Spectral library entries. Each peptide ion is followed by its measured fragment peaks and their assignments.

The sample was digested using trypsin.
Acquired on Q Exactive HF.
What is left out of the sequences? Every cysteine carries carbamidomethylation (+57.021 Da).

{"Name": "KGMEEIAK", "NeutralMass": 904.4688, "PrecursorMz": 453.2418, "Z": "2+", "data": {"777.378": [140, "y7"], "759.366": [21, "b7"], "720.355": [26, "y6"], "688.331": [35, "b6"], "660.338": [25, "a6"], "589.318": [22, "y5"], "575.247": [54, "b5"], "558.223": [41, "b5-NH3"], "460.276": [21, "y4"], "447.153": [58, "internal GMEE"], "444.727": [165, "parent-NH3²⁺"], "436.200": 50, "418.192": 35, "390.133": [19, "internal MEE"], "331.233": [49, "y3"], "318.111": [25, "internal GME"], "305.160": 57, "279.115": 31, "259.091": 36, "251.121": 62, "218.150": [142, "y2"], "200.139": [45, "y2-H2O"], "189.069": 22, "175.119": 205, "169.097": [26, "b2-NH3"], "159.113": 31, "159.092": 23, "158.092": 32, "147.113": [257, "y1"], "133.043": 25, "130.086": [149, "y1-NH3"], "129.102": [526, "y1-H2O"], "110.071": 18, "104.053": [33, "immonium M"], "101.108": [43, "a1"], "86.097": [185, "immonium L/I"], "84.081": [999, "immonium K-NH3"], "74.061": 18, "72.081": 28, "70.066": 37}}
Confidence in the match: firm

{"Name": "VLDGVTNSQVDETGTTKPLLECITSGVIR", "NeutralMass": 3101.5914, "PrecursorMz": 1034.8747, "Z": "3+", "data": {"1745.939": 109, "1586.871": [84, "y14"], "1486.825": [111, "y13 M+1"], "1485.817": [88, "y13"], "1445.706": [149, "y27²⁺"], "1437.705": 94, "1388.206": [88, "y26²⁺"], "1379.717": [71, "y26-NH3²⁺"], "1359.727": [244, "y25²⁺"], "1357.748": [999, "y12"], "1313.694": 94, "1310.156": [519, "y24²⁺"], "1301.154": [96, "y24-H2O²⁺"], "1260.143": [406, "y23²⁺ M+1"], "1259.649": [170, "y23²⁺"], "1252.126": 69, "1202.627": [272, "y22²⁺"], "1159.098": [86, "y21²⁺"], "1150.581": [96, "y21-NH3²⁺"], "1147.601": [126, "y10"], "1095.582": [243, "y20²⁺ M+1"], "1095.074": [151, "y20²⁺"], "1045.541": [211, "y19²⁺"], "1026.477": 83, "988.524": 126, "988.039": [144, "y18²⁺"], "923.498": [86, "y17²⁺"], "906.481": 76, "905.492": [168, "y8"], "632.371": [106, "y6"], "484.276": [88, "b5"], "456.283": [181, "a5"], "385.206": [205, "b4"], "371.192": 186, "357.214": [113, "a4"], "328.188": [81, "b3"], "286.139": [110, "internal LDG"], "272.123": [224, "internal DGV"], "267.205": 76, "213.159": [196, "b2"]}}
Confidence in the match: firm

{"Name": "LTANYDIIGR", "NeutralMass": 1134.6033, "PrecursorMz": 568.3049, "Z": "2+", "data": {"1022.507": 49, "921.476": [161, "y8"], "850.441": [99, "y7"], "820.456": 118, "736.399": [95, "y6"], "723.401": 25, "624.329": 66, "573.337": [88, "y5"], "458.309": [86, "y4"], "410.732": 66, "378.198": 48, "345.224": [50, "y3"], "235.145": 52, "232.141": [51, "y2"], "215.138": [112, "b2"], "201.123": 54, "199.182": 41, "197.128": [170, "b2-H2O"], "187.144": [206, "a2"], "186.088": [49, "internal AN"], "175.119": [118, "y1"], "173.128": 88, "173.092": [37, "internal TA"], "171.113": [54, "internal IG"], "169.133": 89, "159.092": 60, "147.113": 97, "145.097": [42, "internal TA-CO"], "143.118": [63, "internal IG-CO"], "142.123": 52, "136.075": [249, "immonium Y"], "130.086": 49, "129.102": 170, "120.081": 298, "110.072": 112, "104.053": 89, "102.055": 41, "86.097": [999, "immonium L/I"], "84.081": 72, "84.045": 77}}
Confidence in the match: good

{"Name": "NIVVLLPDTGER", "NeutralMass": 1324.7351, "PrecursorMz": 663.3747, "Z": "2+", "data": {"1098.615": [285, "y10"], "1032.562": 106, "999.542": [255, "y9"], "915.491": 167, "914.501": 66, "900.471": [256, "y8"], "815.461": 149, "814.470": 326, "787.392": [177, "y7"], "674.310": [364, "y6"], "672.326": 112, "604.320": 59, "476.268": 116, "462.230": [263, "y4"], "426.271": [154, "b4"], "407.737": 107, "339.202": 164, "327.202": [346, "b3"], "311.138": 124, "293.112": 455, "283.144": 181, "272.171": 62, "265.117": 462, "228.134": [521, "b2"], "219.149": 247, "215.139": 108, "201.123": 61, "200.139": [574, "a2"], "185.165": 64, "183.149": 124, "183.113": 108, "175.118": [266, "y1"], "159.077": 62, "147.113": 201, "136.076": 999, "129.102": 414, "120.081": 689, "110.071": 105, "102.055": [58, "immonium E"], "101.071": 111}}
Confidence in the match: firm